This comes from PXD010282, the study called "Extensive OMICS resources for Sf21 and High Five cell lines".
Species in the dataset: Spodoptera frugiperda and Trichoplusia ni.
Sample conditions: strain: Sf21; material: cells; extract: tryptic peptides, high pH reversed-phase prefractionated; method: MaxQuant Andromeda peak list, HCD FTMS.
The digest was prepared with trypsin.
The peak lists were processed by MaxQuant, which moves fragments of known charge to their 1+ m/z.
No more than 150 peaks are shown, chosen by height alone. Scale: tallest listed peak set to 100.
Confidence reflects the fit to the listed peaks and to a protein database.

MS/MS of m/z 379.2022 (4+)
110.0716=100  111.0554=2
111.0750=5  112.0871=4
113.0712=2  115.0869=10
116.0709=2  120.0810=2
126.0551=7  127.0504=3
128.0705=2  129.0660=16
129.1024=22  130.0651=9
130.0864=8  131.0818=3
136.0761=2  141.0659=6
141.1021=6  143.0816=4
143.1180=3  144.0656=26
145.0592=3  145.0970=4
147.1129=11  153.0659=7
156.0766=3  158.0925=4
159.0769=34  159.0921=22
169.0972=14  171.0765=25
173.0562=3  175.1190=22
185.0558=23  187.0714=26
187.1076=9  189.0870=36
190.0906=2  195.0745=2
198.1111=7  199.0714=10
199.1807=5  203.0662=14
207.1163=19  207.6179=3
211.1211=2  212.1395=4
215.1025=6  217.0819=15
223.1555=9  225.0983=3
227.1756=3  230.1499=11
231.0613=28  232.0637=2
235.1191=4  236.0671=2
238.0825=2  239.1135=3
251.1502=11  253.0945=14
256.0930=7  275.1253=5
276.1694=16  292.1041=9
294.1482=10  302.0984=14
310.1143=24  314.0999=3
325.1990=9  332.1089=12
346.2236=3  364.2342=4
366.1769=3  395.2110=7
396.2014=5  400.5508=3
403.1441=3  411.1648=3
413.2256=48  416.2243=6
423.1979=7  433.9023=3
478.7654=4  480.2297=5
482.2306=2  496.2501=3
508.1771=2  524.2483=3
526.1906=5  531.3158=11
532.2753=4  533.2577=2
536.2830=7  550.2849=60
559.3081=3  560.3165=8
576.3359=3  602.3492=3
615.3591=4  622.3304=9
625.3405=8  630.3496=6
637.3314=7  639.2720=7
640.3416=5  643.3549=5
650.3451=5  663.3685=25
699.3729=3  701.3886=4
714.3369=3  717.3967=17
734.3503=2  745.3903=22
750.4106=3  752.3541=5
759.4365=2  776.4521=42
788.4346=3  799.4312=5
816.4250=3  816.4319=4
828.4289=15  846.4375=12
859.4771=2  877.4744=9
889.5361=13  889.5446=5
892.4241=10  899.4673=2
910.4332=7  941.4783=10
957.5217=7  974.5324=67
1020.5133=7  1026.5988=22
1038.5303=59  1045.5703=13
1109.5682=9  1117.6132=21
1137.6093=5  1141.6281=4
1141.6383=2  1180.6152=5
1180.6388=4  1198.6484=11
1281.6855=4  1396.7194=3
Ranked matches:
1. VDTGDHILIHHTR [firm]
Formula: C65H104N22O20 | Monoisotopic mass: 1512.7797 Da | Precursor error: -0.0 ppm | Share of listed intensity explained: 33% | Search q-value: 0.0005 | Precursor neutral mass: 1512.780 Da | Residues whose order the peaks leave open: V1-D2
Explained peaks: 175.1190 is y1, 276.1694 is y2, 413.2256 is y3, 207.1163 is y3 2+, 550.2849 is y4, 663.3685 is y5, 776.4521 is y6, 889.5361 is y7, 1026.5988 is y8, 1141.6281 is y9, 1198.6484 is y10, 650.3451 is y11 2+, 433.9023 is y11 3+, 215.1025 is b2, 158.0925 is y1-NH3, 395.2110 is y3-H2O, 396.2014 is y3-NH3, 198.1111 is y3-H2O 2+, 532.2753 is y4-H2O, 533.2577 is y4-NH3, 1180.6388 is y10-H2O, 1281.6855 is y11-H2O, 1396.7194 is y12-H2O, 187.1076 is a2, 310.1143 is internal-GDH, 364.2342 is internal-HIL, 366.1769 is internal-DHI, 411.1648 is internal-TGDH, 423.1979 is internal-GDHI, 110.0716 is immonium H, 112.0871 is immonium R-NH3, 111.0750 is immonium H 13C, 207.6179 is y3 2+ 13C